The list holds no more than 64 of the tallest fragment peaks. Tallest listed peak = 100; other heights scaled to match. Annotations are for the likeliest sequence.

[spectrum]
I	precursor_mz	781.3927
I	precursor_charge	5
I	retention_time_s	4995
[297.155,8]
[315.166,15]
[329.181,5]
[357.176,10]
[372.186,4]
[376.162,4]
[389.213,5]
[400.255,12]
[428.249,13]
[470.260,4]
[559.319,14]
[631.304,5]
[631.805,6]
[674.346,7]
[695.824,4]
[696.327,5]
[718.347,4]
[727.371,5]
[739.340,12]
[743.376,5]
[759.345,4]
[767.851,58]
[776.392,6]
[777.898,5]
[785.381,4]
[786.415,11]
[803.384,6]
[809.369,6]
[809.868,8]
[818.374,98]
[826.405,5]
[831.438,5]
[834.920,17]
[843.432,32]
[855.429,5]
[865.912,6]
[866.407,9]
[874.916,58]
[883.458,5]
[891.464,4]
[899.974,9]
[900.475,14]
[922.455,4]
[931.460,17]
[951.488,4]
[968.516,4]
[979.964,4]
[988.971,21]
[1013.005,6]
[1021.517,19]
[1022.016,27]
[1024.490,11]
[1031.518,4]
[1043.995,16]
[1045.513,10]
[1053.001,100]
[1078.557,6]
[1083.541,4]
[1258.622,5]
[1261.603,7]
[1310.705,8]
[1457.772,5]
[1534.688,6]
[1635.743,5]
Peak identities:
389.213 y3
559.319 y5
674.346 y6
803.384 y7
1261.603 y11
631.304 y11++
695.824 y12++
739.340 y13++
1534.688 y14
767.851 y14++
1635.743 y15
818.374 y15++
874.916 y16++
931.460 y17++
988.971 y18++
1024.490 y19++
1053.001 y20++
315.166 b3
428.249 b4
727.371 b7
855.429 b8
968.516 b9
1083.541 b10
1310.705 b12
1457.772 b13
786.415 b14++
843.432 b15++
899.974 b16++
1021.517 b19++
372.186 y3-NH3
785.381 y7-H2O
759.345 y14-NH3++
809.369 y15-H2O++
809.868 y15-NH3++
865.912 y16-H2O++
866.407 y16-NH3++
922.455 y17-H2O++
979.964 y18-H2O++
1043.995 y20-H2O++
297.155 b3-H2O
951.488 b9-NH3
777.898 b14-NH3++
834.920 b15-NH3++
891.464 b16-NH3++
1013.005 b19-NH3++
400.255 a4
329.181 int TNI
357.176 int QID
376.162 int FNN
631.805 y11++ iso1
696.327 y12++ iso1
900.475 b16++ iso1
1022.016 b19++ iso1
Candidates:
#1 VTNIGNQQIDKVFNNIGADLLTGSESENKEDGLQNK, 99%
Mods: none
Chemical formula: C164H268N48O62
Bonds covered: 24 of 35
Protein: SCY1-like protein 2 (SCYL2, Q6P3W7)
Location: 637-672
Species: Homo sapiens
Neutral mass: 3901.927 Da
Stretches of unproven order: V1-N3, G5-Q7, K11-V12, S26-K29, G32-L33, Q34-K36

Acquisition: The origin of the sample is Homo sapiens. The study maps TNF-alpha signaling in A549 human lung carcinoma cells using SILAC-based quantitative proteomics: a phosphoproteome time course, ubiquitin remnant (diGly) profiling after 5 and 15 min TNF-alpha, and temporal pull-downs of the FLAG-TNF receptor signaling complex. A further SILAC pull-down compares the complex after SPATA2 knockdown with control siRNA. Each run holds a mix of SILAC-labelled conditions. Experimental condition: strain: A549; material: cells; treatment: TNF-alpha; extract: FLAG-TNF receptor complex pull-down, in-gel digestion; method: SILAC labelling; fraction: 3. enzyme=trypsin. Fragment ions were generated by HCD.